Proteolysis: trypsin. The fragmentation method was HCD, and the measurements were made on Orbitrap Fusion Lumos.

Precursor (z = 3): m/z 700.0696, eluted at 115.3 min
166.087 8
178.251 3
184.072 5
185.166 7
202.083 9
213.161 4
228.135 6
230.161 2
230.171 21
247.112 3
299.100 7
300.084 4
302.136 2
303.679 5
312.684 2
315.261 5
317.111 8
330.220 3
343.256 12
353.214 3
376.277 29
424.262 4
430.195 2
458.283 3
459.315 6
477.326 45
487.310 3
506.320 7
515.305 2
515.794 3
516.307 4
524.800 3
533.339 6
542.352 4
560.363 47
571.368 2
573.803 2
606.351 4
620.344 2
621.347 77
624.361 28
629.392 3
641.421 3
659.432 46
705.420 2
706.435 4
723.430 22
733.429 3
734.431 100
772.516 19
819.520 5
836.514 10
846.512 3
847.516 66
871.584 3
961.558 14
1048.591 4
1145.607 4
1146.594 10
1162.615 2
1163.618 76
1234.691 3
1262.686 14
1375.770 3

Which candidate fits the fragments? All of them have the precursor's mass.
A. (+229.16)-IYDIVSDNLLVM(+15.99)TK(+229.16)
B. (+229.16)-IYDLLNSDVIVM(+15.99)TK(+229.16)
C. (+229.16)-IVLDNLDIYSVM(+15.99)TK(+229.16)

Result: B, (+229.16)-IYDLLNSDVIVM(+15.99)TK(+229.16). A count of matched b and y ions gives 12 for A, 16 for B and 7 for C.

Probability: 0.99
What each peak is:
b4 734.43
b3 621.35
b8 1163.62
b5 847.52
y3-CH4SO 560.36
y4-CH4SO 659.43
y2 477.33
y1 376.28
y3 624.36
y4 723.43
tag ion 230.17
y5-CH4SO 772.52
b6 961.56
b9 1262.69
b1 343.26
y5 836.51
b8-NH3 1146.59
internal-NS 202.08
internal-NSD 317.11
b2 506.32
internal-NSD-H2O 299.10
internal-VI-CO 185.17
y2-H2O 459.32
internal-LN 228.14
internal-NS-H2O 184.07
a1 315.26
a5 819.52
y3-H2O^2 303.68
y3-H2O 606.35
a4 706.44
b8-H2O 1145.61
b7 1048.59
internal-VI 213.16
a9 1234.69
y6-CH4SO 871.58
b10 1375.77
y4-H2O^2 353.21
internal-VM(+15.99) 247.11
y3^2 312.68
internal-LNSD 430.20
y4-H2O 705.42
internal-SDV 302.14
y2-H2O^2 230.16